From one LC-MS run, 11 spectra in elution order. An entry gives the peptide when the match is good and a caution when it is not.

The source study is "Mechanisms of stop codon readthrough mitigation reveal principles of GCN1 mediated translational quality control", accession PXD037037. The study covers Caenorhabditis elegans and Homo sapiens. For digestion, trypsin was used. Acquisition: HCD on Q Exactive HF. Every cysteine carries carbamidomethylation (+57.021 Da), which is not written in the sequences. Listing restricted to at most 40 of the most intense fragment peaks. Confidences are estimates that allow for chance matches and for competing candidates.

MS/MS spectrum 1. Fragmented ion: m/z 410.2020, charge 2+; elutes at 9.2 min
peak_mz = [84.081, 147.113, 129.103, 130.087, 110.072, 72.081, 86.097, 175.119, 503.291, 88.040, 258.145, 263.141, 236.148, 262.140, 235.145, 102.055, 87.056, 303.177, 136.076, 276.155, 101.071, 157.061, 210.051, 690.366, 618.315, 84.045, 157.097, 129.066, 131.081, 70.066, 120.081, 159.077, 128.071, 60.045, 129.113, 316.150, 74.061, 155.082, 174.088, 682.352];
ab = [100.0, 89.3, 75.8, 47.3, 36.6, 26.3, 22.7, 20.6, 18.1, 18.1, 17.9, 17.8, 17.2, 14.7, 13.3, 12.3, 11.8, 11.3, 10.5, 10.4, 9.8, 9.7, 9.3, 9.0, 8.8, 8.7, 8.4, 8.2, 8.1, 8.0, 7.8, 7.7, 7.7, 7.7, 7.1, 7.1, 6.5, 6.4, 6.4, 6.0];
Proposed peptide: NSDSIQR
ID confidence: fairly high, 90%
Next best: n/a
Formula: C31H54N12O14 | Bond coverage: 4 of 6 | Order not shown by the fragments: N1-S2, S4-I5
Assigned peaks:
imm. S	60.045
imm. Q-NH3	84.045
imm. L/I	86.097
a1	87.056
imm. D	88.040
imm. Q	101.071
imm. R	129.113
a2	174.088
y1	175.119
y2	303.177
y4	503.291
y5	618.315

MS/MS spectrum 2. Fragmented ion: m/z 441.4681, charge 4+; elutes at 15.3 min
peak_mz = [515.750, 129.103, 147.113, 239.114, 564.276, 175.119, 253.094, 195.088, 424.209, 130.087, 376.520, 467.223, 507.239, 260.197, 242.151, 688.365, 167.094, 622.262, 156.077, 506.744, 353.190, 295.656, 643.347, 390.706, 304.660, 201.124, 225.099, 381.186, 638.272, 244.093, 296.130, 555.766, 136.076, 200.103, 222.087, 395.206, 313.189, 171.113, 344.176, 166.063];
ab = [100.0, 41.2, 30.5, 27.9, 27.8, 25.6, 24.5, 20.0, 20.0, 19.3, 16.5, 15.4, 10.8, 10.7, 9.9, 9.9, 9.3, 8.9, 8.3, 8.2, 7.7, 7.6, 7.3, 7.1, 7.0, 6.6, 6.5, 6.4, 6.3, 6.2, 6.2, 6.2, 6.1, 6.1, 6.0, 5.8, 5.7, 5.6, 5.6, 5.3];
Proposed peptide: DHKPSAPPTNEEERR
ID confidence: fairly high, 90%
Next best: n/a
Formula: C72H115N25O27 | Bond coverage: 6 of 14 | Order not shown by the fragments: D1-H2, P4-A6, T9-R14
Assigned peaks:
y1	175.119
a2	225.099
NE internal	244.093
b2	253.094
KPS internal	313.189
a3	353.190
y9^3	376.520
b3	381.186
y7^2	467.223
y8-H2O^2	506.744
y8-NH3^2	507.239
y8^2	515.750
y9-NH3^2	555.766
y9^2	564.276

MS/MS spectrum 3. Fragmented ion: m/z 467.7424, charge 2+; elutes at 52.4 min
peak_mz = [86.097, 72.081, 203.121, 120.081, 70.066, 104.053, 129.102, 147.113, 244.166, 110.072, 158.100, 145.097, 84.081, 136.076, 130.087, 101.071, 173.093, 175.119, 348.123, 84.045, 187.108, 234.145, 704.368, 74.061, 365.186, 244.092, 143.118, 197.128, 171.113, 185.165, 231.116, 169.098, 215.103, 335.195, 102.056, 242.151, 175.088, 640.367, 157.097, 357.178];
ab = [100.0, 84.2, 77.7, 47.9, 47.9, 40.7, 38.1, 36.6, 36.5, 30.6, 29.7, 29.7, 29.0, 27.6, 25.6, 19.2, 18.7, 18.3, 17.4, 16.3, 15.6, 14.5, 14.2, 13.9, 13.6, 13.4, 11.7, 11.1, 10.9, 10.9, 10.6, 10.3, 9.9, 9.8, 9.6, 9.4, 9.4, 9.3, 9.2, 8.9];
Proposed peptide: MVAEM[+15.9949]IPK
ID confidence: fairly high, 90%
Next best: n/a
Formula: C40H71N9O12S2 | Bond coverage: 3 of 7 | Order not shown by the fragments: M1-V2, A3-I6
Assigned peaks:
imm. P	70.066
imm. V	72.081
imm. E-H2O	84.045
imm. K-NH3	84.081
imm. L/I	86.097
imm. E	102.056
imm. M	104.053
y1-H2O	129.102
y1-NH3	130.087
VA-CO internal	143.118
y1	147.113
VA internal	171.113
a2	203.121
b2	231.116
y2	244.166
AEM[+15.9949] internal	348.123
y6-CH4SO	640.367
y6	704.368

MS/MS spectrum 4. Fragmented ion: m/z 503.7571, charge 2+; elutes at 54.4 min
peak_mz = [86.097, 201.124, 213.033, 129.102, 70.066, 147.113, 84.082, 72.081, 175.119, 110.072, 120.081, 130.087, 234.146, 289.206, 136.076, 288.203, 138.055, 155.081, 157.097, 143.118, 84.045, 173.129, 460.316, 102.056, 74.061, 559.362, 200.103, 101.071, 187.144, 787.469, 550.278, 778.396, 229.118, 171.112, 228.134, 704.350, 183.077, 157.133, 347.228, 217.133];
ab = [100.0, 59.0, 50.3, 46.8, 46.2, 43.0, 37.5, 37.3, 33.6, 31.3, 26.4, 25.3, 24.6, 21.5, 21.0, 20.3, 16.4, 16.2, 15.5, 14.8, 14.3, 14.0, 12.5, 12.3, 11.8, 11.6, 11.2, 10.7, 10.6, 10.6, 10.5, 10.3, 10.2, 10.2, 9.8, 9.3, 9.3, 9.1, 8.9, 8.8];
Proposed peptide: DISITDASGK
ID confidence: low, 50%
Next best: n/a
Assigned peaks:
imm. T	74.061
imm. K-NH3	84.082
imm. L/I	86.097
y1-H2O	129.102
y1-NH3	130.087
y1	147.113
a2	201.124
b2	229.118
y8	778.396

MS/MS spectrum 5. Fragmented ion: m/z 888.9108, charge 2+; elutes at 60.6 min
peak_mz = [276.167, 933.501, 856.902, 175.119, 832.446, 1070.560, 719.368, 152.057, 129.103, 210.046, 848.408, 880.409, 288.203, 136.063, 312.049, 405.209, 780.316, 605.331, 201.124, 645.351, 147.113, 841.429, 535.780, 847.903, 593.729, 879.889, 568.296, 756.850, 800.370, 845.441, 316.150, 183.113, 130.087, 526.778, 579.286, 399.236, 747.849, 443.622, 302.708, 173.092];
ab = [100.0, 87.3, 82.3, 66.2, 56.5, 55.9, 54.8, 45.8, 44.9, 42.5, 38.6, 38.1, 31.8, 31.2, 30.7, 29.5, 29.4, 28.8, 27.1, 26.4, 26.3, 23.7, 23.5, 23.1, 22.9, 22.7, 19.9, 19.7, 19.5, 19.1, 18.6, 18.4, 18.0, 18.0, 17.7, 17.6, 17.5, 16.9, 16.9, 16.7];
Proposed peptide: LSDEDM[+15.9949]HTLNSIETR
ID confidence: high, 99%
Next best: n/a
Formula: C71H117N21O30S | Bond coverage: 10 of 14 | Order not shown by the fragments: L1-S2, E4-M6, S11-I12
Assigned peaks:
y1	175.119
b2-H2O	183.113
b2	201.124
y2	276.167
b3	316.150
y3	405.209
y9-H2O^2	526.778
y9^2	535.780
y5	605.331
y6	719.368
b7-CH4SO	780.316
y7	832.446
prec-CH4SO^2	856.902
y8	933.501
y9	1070.560

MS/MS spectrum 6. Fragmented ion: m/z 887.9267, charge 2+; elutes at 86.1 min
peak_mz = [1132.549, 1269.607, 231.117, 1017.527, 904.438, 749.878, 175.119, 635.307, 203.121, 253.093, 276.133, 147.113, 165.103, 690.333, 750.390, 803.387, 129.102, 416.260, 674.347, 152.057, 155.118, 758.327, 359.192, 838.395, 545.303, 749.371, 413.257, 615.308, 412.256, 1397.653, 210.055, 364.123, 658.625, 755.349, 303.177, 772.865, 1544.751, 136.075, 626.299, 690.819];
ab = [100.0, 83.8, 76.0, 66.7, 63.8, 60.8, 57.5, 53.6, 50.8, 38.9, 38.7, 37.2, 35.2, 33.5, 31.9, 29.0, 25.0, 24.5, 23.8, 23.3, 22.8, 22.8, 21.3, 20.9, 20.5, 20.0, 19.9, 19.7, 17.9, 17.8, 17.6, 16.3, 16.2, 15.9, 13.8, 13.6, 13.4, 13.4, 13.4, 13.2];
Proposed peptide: VMFQHDLTEEEIQR
ID confidence: high, 99%
Next best: n/a
Formula: C76H119N21O26S | Bond coverage: 13 of 13 | Order not shown by the fragments: none
Assigned peaks:
y1	175.119
a2	203.121
b2	231.117
HD internal	253.093
FQ internal	276.133
y2	303.177
y3	416.260
y4	545.303
y10-H2O^2	626.299
y10^2	635.307
y5	674.347
y11-H2O^2	690.333
y11-NH3^2	690.819
b6	758.327
y12^2	772.865
y6	803.387
y13^2	838.395
y7	904.438
y8	1017.527
y9	1132.549
y10	1269.607
y11	1397.653
y12	1544.751

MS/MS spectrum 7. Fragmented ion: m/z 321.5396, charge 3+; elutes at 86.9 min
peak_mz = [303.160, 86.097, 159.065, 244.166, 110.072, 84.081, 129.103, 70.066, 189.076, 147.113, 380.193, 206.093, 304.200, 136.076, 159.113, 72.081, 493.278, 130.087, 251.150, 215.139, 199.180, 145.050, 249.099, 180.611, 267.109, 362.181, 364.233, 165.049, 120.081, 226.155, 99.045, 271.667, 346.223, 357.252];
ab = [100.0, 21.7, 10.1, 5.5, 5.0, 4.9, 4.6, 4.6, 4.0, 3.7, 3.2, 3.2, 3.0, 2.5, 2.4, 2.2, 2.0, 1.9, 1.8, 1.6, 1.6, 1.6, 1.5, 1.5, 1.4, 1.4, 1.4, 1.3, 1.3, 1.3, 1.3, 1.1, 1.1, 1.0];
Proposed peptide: LLEHLLPK
ID confidence: high, 99%
Next best: n/a
Formula: C46H79N11O11 | Bond coverage: 5 of 7 | Order not shown by the fragments: L1-E3
Assigned peaks:
imm. P	70.066
imm. K-NH3	84.081
imm. L/I	86.097
imm. H	110.072
y1-H2O	129.103
y1-NH3	130.087
y1	147.113
a2	199.180
y2-H2O	226.155
y2	244.166
y5^2	304.200
y3	357.252
LEH-H2O internal	362.181
HLL internal	364.233
LEH internal	380.193
b4	493.278

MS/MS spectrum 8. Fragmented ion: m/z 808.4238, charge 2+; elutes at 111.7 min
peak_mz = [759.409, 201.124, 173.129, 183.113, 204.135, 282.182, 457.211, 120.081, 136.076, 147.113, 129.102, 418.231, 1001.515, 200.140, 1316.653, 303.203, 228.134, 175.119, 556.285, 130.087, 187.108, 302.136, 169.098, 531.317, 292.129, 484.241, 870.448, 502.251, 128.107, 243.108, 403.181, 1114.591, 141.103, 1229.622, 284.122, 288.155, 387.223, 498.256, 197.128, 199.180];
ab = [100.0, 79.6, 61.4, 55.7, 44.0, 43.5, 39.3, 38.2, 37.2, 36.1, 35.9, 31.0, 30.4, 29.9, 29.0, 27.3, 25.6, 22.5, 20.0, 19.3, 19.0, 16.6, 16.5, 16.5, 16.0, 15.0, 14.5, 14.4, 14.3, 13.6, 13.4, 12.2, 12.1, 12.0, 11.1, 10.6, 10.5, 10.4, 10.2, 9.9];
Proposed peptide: VTVSDINQPMLDVGK
ID confidence: high, 99%
Next best: n/a
Formula: C69H118N18O24S | Bond coverage: 11 of 14 | Order not shown by the fragments: V1-T2, N7-Q8, P9-M10
Assigned peaks:
y1-H2O	129.102
y1-NH3	130.087
y1	147.113
a2	173.129
b2-H2O	183.113
y2-NH3	187.108
IN-CO internal	200.140
b2	201.124
y2	204.135
IN internal	228.134
NQ internal	243.108
b3-H2O	282.182
VSD-H2O internal	284.122
TVS internal	288.155
VSD internal	302.136
y3	303.203
b4	387.223
TVSD internal	403.181
y4	418.231
PMLD internal	457.211
b5-H2O	484.241
b5	502.251
y5	531.317
PMLDV internal	556.285
y7	759.409
y8-NH3	870.448
y9	1001.515
y10	1114.591
y11	1229.622
y12	1316.653

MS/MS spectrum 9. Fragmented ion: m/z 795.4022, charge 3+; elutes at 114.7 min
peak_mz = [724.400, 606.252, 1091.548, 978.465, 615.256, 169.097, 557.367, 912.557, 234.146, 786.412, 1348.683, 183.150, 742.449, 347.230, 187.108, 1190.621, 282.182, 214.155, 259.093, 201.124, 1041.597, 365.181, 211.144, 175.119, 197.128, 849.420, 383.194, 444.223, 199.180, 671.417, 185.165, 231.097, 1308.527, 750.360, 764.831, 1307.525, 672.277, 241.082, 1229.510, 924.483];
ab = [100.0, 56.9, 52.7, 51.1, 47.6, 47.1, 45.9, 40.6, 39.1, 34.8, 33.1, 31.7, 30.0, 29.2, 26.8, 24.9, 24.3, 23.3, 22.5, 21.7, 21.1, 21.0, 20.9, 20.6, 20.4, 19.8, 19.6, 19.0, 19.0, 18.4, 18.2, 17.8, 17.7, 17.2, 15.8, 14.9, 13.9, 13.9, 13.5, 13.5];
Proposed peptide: ILHEAEGHMVTLETVTGEVYR
ID confidence: low, 60%
Next best: n/a
Assigned peaks:
y1	175.119
a2	199.180
b8^2	444.223
y8	924.483

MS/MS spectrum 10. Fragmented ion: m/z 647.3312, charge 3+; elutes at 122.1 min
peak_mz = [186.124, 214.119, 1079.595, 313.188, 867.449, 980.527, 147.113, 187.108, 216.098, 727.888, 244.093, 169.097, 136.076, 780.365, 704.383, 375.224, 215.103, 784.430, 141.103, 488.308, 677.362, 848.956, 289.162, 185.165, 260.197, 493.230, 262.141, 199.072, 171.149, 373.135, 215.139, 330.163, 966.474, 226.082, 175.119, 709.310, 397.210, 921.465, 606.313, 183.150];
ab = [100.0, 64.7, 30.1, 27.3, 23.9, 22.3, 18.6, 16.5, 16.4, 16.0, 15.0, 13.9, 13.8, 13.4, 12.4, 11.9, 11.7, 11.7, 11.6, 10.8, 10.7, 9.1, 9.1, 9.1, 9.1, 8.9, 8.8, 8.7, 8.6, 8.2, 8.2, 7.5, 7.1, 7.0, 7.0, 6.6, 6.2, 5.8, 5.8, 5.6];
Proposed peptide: NEELTYLRPDSFTNLK
ID confidence: fairly high, 90%
Next best: n/a
Formula: C86H134N22O29 | Bond coverage: 7 of 15 | Order not shown by the fragments: N1-E2, Y6-R8, P9-N14
Assigned peaks:
imm. Y	136.076
y1	147.113
a2	216.098
b2-H2O	226.082
b2	244.093
y2	260.197
b3	373.135
y11^2	677.362
y12^2	727.888
y13^2	784.430
y14^2	848.956
y8	921.465
Looks chimeric with: NVVLYSEILDK/2 at m/z 646.86, with b2 214.119, y2 262.141, b3 313.188, y3 375.224, y4 488.308, y6 704.383, y7 867.449, y8 980.527, y9 1079.595

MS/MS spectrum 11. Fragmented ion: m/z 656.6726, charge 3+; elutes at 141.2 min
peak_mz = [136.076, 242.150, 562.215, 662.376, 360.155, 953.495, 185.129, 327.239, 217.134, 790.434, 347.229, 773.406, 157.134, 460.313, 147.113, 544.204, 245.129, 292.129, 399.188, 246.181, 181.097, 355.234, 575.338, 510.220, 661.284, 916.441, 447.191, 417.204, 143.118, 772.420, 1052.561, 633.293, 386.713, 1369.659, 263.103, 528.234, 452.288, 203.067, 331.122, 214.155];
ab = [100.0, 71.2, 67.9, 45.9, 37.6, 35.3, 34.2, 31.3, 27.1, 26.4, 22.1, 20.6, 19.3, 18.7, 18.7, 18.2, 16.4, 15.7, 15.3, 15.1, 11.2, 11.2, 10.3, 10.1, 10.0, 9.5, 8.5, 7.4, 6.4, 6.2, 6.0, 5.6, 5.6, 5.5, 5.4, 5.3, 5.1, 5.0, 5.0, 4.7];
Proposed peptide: IAGLPFDSDVYQSDLTVK
ID confidence: high, 99%
Next best: n/a
Formula: C89H138N20O30 | Bond coverage: 14 of 17 | Order not shown by the fragments: I1-A2, D7-D9
Assigned peaks:
imm. Y	136.076
y1	147.113
a2	157.134
b2	185.129
DS internal	203.067
a3	214.155
PF-CO internal	217.134
b3	242.150
PF internal	245.129
y2	246.181
FD internal	263.103
YQ internal	292.129
a4	327.239
QSD internal	331.122
y3	347.229
b4	355.234
PFD internal	360.155
y7-H2O^2	386.713
PFDS internal	447.191
b5	452.288
y4	460.313
PFDSD internal	562.215
y5	575.338
PFDSDV internal	661.284
y6	662.376
y7-H2O	772.420
y7-NH3	773.406
y7	790.434
b9	916.441
y8	953.495
y9	1052.561
y12	1369.659